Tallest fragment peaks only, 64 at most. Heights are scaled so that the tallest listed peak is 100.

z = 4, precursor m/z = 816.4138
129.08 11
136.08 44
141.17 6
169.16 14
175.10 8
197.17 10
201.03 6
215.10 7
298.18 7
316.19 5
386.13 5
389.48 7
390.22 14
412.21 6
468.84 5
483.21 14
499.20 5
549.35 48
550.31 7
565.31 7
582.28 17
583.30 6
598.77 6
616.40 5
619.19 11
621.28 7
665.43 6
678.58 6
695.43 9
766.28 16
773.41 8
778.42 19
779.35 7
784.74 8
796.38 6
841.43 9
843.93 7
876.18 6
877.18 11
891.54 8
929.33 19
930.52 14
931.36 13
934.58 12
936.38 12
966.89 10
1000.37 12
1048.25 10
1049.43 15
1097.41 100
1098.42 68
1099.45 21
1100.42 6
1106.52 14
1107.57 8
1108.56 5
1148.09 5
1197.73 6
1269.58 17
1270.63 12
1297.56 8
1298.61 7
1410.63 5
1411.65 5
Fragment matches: y1 +R = 175.10; y3 +SQ = 390.22; y5 +ND = 619.19; y6 +F = 766.28; y7 +Y = 929.33; y8 +A = 1000.37; y9 +P = 1097.41; y9 2+ = 549.35; y10 2+ +V = 598.77; y11 +T = 1297.56; y12 +I = 1410.63; b7 = 773.41; b8 +Y = 936.38; b8 2+ = 468.84; b9 +L = 1049.43; b10 +G = 1106.52; b14 2+ = 784.74; b16 2+ +NA = 877.18; a13 = 1411.65; imm(Y) = 136.08; y7 iso1 = 930.52; y9 iso1 = 1098.42; y11 iso1 = 1298.61
Matches: {"MKEIAEAYLGHPVT[+27.9949]NAVITVPAYFNDSQR": 0.80, "none of these": 0.20}
Observed mass: 3261.626 Da

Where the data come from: Digested with trypsin. MS/MS on Orbitrap Fusion, fragmentation by HCD. Low-resolution MS/MS; allow 0.5 m/z on fragment masses.